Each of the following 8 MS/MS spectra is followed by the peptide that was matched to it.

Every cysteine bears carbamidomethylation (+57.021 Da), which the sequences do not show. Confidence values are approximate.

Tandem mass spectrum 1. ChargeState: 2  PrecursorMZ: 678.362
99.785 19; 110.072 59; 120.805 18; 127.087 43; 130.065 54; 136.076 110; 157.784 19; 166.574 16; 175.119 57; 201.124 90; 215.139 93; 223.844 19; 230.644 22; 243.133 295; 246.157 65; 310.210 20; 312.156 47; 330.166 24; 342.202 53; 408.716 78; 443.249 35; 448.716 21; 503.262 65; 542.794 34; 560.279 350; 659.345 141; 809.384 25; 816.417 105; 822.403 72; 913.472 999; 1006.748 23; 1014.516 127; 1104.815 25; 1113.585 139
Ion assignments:
175.12 → y1 +R
816.42 → y7
408.72 → y7(2+)
913.47 → y8 +P
1014.52 → y9 +T
1113.59 → y10 +V
243.13 → b2 +IE
342.20 → b3 +V
443.25 → b4 +T
215.14 → a2
201.12 → int. VT
312.16 → int. EVT-H2O
330.17 → int. EVT
Possible identities:
- IEVTPPNTTVER - 90%
PTMs: none
Elemental formula: C58H98N16O21
Calculated mass: 1354.7092 Da
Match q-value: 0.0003

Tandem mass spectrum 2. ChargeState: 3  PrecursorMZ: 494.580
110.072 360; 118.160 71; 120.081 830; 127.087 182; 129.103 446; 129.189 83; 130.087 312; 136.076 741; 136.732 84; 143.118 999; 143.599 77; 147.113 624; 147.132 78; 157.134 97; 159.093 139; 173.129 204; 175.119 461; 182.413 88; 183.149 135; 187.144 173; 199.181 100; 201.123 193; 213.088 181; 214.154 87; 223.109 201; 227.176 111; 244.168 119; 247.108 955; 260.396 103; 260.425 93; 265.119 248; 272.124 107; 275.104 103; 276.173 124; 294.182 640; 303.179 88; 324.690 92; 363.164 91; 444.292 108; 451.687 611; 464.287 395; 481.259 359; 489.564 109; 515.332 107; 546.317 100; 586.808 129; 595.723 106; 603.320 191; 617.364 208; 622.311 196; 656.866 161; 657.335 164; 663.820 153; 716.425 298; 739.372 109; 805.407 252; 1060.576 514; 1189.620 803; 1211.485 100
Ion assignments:
147.11 → y1 +K
464.29 → y4 +FGI
805.41 → y7 +PED
481.26 → y8(2+) +R
1060.58 → y9 +V
1189.62 → y10 +E
129.10 → y1-H2O
130.09 → y1-NH3
275.10 → b2-H2O
265.12 → a2
120.08 → Imm-F
136.08 → Imm-Y
Possible identities:
- EYEVRPEDFGIK - 99%
PTMs: none
Elemental formula: C67H100N16O22
Calculated mass: 1480.7198 Da
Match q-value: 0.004
Species: Pseudomonas aeruginosa

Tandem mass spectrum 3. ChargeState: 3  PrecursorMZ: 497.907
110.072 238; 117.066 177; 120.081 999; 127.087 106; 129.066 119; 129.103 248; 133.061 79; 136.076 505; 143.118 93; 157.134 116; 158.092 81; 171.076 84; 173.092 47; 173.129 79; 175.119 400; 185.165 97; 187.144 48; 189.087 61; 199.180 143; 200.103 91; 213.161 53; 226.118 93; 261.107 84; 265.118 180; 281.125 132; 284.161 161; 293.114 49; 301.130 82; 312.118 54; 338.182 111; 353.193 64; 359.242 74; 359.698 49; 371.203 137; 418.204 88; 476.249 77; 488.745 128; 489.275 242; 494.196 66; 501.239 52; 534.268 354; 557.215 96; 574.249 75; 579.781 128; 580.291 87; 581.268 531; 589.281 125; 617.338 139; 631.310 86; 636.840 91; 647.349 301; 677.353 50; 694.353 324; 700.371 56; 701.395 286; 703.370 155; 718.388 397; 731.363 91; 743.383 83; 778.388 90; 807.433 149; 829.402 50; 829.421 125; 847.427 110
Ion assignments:
175.12 → y1 +R
647.35 → y5
718.39 → y6 +A
359.70 → y6(2+)
847.43 → y7 +E
501.24 → b9(2+)
581.27 → b10(2+) +C
158.09 → y1-NH3
829.40 → y7-H2O
Possible identities:
- EMAAELEARCGVR - 90%
PTMs: only the fixed ones
Elemental formula: C59H102N20O21S2
Calculated mass: 1490.6970 Da
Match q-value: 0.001

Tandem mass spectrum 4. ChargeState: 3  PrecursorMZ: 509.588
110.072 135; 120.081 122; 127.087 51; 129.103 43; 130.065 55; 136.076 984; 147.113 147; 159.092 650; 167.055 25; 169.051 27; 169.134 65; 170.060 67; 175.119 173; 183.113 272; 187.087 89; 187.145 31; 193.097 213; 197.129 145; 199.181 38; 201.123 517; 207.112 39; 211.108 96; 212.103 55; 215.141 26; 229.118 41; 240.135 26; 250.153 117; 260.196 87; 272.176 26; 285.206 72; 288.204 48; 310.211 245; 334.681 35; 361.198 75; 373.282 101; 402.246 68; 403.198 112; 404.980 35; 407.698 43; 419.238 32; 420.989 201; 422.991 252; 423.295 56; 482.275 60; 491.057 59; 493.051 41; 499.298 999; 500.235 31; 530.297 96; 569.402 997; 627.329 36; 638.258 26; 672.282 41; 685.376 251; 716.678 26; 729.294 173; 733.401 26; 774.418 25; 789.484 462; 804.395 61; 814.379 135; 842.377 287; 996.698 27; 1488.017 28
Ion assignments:
175.12 → y1 +R
288.20 → y2 +L
402.25 → y3 +N
499.30 → y4 +P
250.15 → y4(2+)
685.38 → y5 +W
729.29 → b7
842.38 → b8 +L
482.28 → y4-NH3
334.68 → y5-NH3(2+)
207.11 → a2
814.38 → a8
212.10 → int. PN
110.07 → Imm-H
136.08 → Imm-Y
159.09 → Imm-W
Possible identities:
- AYDHGQGLWPNLR - 99%
PTMs: none
Elemental formula: C69H99N21O19
Calculated mass: 1525.7426 Da
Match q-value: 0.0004

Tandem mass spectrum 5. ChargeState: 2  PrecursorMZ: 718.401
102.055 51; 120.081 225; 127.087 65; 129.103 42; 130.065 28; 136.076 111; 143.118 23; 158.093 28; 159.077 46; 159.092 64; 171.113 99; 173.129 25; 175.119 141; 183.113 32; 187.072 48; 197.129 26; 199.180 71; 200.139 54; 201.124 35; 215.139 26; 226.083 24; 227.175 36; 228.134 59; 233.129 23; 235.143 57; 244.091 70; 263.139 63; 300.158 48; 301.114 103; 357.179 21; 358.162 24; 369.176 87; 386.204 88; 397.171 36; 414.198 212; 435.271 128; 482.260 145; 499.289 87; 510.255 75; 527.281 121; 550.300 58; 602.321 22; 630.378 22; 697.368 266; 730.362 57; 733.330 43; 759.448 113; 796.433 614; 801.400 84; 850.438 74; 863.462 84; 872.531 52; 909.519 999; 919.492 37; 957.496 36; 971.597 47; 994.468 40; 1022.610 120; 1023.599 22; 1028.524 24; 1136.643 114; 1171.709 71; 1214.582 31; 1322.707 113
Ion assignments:
175.12 → y1 +R
435.27 → y3 +FI
550.30 → y4 +D
697.37 → y5 +F
796.43 → y6 +V
909.52 → y7 +I
1022.61 → y8 +I
1136.64 → y9 +N
1322.71 → y11 +GE
171.11 → b2 +IG
300.16 → b3 +E
414.20 → b4 +N
527.28 → b5 +I
158.09 → y1-NH3
397.17 → b4-NH3
510.26 → b5-NH3
143.12 → a2
386.20 → a4
499.29 → a5
159.08 → int. GE-CO
187.07 → int. GE
199.18 → int. II-CO
200.14 → int. NI-CO
226.08 → int. EN-H2O
227.18 → int. II
228.13 → int. NI
244.09 → int. EN
301.11 → int. GEN
357.18 → int. ENI
102.06 → Imm-E
120.08 → Imm-F
Possible identities:
- IGENIIVFDFIR - 99%
PTMs: none
Elemental formula: C68H106N16O18
Calculated mass: 1434.7871 Da
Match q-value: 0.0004

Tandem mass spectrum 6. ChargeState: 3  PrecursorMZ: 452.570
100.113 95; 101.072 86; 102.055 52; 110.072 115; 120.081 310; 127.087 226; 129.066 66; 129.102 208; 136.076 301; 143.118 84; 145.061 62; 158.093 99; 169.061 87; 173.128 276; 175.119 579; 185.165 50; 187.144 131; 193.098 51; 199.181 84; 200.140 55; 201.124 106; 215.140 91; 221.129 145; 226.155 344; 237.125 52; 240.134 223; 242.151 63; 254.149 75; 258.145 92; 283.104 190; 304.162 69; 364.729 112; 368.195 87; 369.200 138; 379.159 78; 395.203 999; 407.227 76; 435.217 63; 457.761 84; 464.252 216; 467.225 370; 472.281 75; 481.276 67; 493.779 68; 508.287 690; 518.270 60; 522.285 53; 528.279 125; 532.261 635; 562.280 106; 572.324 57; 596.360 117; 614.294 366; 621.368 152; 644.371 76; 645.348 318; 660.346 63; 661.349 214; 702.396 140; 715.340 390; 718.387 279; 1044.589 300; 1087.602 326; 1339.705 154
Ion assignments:
175.12 → y1 +R
304.16 → y2 +E
467.23 → y3 +Y
614.29 → y4 +F
715.34 → y5 +T
221.13 → b4(2+)
528.28 → b5 +S
158.09 → y1-NH3
102.06 → Imm-E
120.08 → Imm-F
136.08 → Imm-Y
Possible identities:
- KNPTSITFYER - 99%
PTMs: none
Elemental formula: C61H94N16O19
Calculated mass: 1354.6881 Da
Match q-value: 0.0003
Species: Pseudomonas aeruginosa

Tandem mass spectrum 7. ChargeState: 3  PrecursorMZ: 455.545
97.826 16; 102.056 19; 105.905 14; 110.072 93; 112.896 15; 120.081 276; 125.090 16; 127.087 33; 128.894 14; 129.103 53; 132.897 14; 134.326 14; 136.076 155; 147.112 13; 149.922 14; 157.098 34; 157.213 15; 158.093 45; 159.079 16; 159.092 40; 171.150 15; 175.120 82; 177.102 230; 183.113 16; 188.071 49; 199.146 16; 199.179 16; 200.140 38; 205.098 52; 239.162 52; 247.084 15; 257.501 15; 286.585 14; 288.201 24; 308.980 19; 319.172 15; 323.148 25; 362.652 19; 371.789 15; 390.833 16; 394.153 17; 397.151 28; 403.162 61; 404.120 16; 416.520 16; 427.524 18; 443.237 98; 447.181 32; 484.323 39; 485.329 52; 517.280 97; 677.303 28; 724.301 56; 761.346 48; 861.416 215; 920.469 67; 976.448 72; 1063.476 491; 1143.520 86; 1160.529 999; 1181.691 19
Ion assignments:
175.12 → y1 +R
861.42 → y7
976.45 → y8 +D
1063.48 → y9 +S
1160.53 → y10 +P
205.10 → b2 +GF
158.09 → y1-NH3
177.10 → a2
102.06 → Imm-E
120.08 → Imm-F
Possible identities:
- GFPSDGEESQRR - 90%
PTMs: none
Elemental formula: C55H85N19O22
Calculated mass: 1363.6117 Da
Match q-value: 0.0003

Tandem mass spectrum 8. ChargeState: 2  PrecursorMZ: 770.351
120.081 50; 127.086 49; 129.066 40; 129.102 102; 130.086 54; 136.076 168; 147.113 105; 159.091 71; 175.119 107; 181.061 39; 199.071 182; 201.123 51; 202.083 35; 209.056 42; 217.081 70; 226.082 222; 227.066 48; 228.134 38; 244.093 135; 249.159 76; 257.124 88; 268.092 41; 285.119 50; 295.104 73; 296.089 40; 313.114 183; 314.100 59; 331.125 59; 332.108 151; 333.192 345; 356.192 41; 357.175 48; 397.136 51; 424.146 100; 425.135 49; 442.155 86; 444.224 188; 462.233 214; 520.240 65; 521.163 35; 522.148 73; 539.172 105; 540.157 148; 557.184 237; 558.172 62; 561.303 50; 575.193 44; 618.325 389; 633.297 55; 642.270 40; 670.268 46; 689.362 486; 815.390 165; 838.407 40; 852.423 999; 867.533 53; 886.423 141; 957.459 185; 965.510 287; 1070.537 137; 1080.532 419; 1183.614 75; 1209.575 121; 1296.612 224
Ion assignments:
147.11 → y1 +K
333.19 → y2 +W
462.23 → y3 +E
561.30 → y4 +V
618.33 → y5 +G
689.36 → y6 +A
852.42 → y7 +Y
965.51 → y8 +I
1080.53 → y9 +D
1209.58 → y10 +E
1296.61 → y11 +S
244.09 → b2 +EN
331.13 → b3 +S
575.19 → b5 +ED
129.10 → y1-H2O
130.09 → y1-NH3
444.22 → y3-H2O
226.08 → b2-H2O
227.07 → b2-NH3
313.11 → b3-H2O
314.10 → b3-NH3
442.16 → b4-H2O
557.18 → b5-H2O
558.17 → b5-NH3
670.27 → b6-H2O
129.07 → int. AG
199.07 → int. SE-H2O
202.08 → int. NS
217.08 → int. SE
228.13 → int. AGV
332.11 → int. SED
357.18 → int. AGVE
136.08 → Imm-Y
159.09 → Imm-W
Possible identities:
- ENSEDIYAGVEWK - 99%
PTMs: none
Elemental formula: C68H98N16O25
Calculated mass: 1538.6889 Da
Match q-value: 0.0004
Species: Pseudomonas aeruginosa

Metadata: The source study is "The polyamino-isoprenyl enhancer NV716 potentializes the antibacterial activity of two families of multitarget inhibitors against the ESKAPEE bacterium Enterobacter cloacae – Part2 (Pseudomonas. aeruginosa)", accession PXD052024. Sample species: Pseudomonas aeruginosa BWHPSA046. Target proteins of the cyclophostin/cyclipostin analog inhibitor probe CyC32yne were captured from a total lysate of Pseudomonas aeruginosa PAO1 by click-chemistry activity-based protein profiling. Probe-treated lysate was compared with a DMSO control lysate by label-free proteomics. The enzyme used for digestion was trypsin. MS used: Q Exactive Plus. Fragment m/z values are singly charged equivalents where a charge could be assigned, and as recorded otherwise.